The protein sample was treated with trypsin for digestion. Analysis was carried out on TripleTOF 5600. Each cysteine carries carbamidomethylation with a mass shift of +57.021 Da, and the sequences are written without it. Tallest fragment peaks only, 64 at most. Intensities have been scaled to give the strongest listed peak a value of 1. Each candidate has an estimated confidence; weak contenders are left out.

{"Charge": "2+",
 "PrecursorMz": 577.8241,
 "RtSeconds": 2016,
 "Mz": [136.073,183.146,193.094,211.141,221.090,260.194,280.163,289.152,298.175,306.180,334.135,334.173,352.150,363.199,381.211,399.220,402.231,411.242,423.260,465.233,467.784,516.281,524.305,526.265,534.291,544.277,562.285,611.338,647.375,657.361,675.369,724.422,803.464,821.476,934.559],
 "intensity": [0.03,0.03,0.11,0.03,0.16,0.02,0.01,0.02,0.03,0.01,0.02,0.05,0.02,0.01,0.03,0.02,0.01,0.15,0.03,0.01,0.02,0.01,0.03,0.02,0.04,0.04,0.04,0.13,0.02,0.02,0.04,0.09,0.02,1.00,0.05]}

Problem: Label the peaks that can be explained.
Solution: 260.194 -> y2, 423.260 -> y3, 524.305 -> y4, 611.338 -> y5, 724.422 -> y6, 821.476 -> y7, 411.242 -> y7++, 934.559 -> y8, 467.784 -> y8++, 221.090 -> b2, 334.173 -> b3, 803.464 -> y7-H2O, 402.231 -> y7-H2O++, 193.094 -> a2, 306.180 -> a3, 211.141 -> int(IP), 280.163 -> int(PLS-H2O), 298.175 -> int(PLS), 352.150 -> int(STY), 399.220 -> int(PLST), 465.233 -> int(LSTY), 562.285 -> int(PLSTY), 675.369 -> int(PLSTYL), 136.073 -> imm. Y

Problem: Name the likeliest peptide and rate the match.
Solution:
  GYIPLSTYLK - 99%